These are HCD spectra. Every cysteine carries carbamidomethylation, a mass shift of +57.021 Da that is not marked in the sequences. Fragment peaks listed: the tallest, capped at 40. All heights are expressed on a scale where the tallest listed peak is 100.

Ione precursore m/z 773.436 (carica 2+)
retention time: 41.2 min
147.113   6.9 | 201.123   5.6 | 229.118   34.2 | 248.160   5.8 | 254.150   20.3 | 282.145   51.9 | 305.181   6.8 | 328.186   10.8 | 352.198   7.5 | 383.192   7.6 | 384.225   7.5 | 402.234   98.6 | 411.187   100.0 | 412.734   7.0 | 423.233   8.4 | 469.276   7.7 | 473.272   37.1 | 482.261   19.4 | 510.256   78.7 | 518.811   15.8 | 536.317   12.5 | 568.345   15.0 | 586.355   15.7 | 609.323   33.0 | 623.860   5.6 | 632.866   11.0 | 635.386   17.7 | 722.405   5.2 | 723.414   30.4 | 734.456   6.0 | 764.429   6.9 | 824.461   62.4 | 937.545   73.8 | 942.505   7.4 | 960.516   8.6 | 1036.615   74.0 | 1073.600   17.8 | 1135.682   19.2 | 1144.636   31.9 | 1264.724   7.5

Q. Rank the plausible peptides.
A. [Gln->pyro-Glu]-QAVEVVITHLAPGTK (confident)

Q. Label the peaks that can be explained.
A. 147.113: y1; 201.123: internal VE-CO; 229.118: internal VE; 248.160: y2; 254.150: a3; 282.145: b3; 305.181: y3; 328.186: internal VEV; 352.198: internal ITH; 383.192: a4; 384.225: y4-H2O; 402.234: y4; 411.187: b4; 412.734: y8++; 423.233: internal THLA; 469.276: y9++; 473.272: y5; 482.261: a5; 510.256: b5; 518.811: y10++; 568.345: y11++; 586.355: y6; 609.323: b6; 623.860: y12-H2O++; 632.866: y12++; 722.405: b7; 723.414: y7; 764.429: precursor-H2O++; 824.461: y8; 937.545: y9; 942.505: b9-H2O; 960.516: b9; 1036.615: y10; 1073.600: b10; 1135.682: y11; 1144.636: b11; 1264.724: y12

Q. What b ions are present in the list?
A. b3, b4, b5, b6, b7, b9, b10 and b11.

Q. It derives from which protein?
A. Calcium-regulated heat-stable protein 1 (CARHSP1, Q9Y2V2), residues 122 to 136.